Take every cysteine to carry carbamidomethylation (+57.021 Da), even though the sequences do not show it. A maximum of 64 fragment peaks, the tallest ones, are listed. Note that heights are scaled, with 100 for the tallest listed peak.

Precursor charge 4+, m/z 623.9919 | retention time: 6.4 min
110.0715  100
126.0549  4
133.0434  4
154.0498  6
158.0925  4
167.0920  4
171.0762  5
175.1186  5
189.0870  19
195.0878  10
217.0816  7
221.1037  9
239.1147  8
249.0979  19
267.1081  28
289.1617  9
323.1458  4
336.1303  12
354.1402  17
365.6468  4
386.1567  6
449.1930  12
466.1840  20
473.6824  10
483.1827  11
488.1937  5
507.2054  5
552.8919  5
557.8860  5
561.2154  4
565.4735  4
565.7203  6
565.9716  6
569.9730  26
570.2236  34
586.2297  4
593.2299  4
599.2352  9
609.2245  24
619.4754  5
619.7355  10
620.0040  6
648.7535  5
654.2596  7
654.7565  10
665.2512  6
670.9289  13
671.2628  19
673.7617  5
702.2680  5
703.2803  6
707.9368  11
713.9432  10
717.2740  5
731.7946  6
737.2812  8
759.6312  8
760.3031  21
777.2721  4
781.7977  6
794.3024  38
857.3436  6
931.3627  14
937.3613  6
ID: SEHEHCGHGHQHEHGQCCGGR
ID confidence: confident
Mods: only the fixed ones | Precursor mass error: -1.2 ppm | Share of listed intensity explained: 84%
Annotation: immonium H 110.0715; immonium C(cam) 133.0434; y1-NH3 158.0925; int. GH-CO 167.0920; y1 175.1186; a2 189.0870; int. GH 195.0878; b2 217.0816; int. EH-CO 239.1147; int. EH-H2O 249.0979; int. EH 267.1081; y3 289.1617; int. GHQ 323.1458; b3-H2O 336.1303; b3 354.1402; y4 449.1930; y8++ 466.1840; b4 483.1827; y12+++ 488.1937; y13+++ 507.2054; y14+++ 552.8919; y19++++ 569.9730; y19++++ isotope 570.2236; b15+++ 586.2297; y10++ 599.2352; y5 609.2245; parent-NH3++++ 619.7355; b11++ 648.7535; y11-H2O++ 654.2596; y11-NH3++ 654.7565; y17+++ 670.9289; y17+++ isotope 671.2628; y18+++ 713.9432; b12++ 717.2740; y12++ 731.7946; y6 737.2812; y19+++ 759.6312; y13++ 760.3031; y7-NH3 777.2721; b13++ 781.7977; y7 794.3024; y15++ 857.3436; y8 931.3627; y16++ 937.3613

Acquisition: Proteolytic enzyme: trypsin. MS2 spectra: HCD, acquired on Q Exactive HF.